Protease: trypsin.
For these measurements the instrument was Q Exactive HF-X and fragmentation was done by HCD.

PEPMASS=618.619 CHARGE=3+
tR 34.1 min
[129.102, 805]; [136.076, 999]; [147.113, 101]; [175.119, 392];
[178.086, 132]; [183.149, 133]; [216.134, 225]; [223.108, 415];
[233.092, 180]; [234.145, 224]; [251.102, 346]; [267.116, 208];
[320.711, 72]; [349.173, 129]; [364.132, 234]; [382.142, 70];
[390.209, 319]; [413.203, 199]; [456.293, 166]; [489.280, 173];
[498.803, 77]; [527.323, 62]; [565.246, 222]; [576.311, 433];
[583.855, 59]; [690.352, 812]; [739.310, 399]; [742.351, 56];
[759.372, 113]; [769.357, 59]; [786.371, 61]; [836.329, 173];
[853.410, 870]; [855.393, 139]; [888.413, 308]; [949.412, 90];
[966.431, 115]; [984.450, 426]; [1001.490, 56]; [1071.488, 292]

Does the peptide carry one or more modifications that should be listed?
Negative.

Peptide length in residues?
Its length is 17 residues.

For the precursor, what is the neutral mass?
The value is 1852.835 Da, the product of (m/z − 1.00728) and 3.

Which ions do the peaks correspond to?
147.113 y1
234.145 y2
349.173 y3
565.246 y5
739.310 y7
966.431 y9
216.134 b2
759.372 b7
888.413 b8
1001.490 b9
129.102 y1-H2O
836.329 y8-NH3
949.412 y9-NH3
742.351 b7-NH3
413.203 internal-PLSD

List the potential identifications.
SKPLSDMELNSSSEDSK [99%]
Looks chimeric with: YSMYNSVSQR/2 at m/z 617.78, with y1 175.119, b2 251.102, b3 382.142, y3 390.209, y4 489.280, y5 576.311, y6 690.352, y7 853.410, y8 984.450, y9 1071.488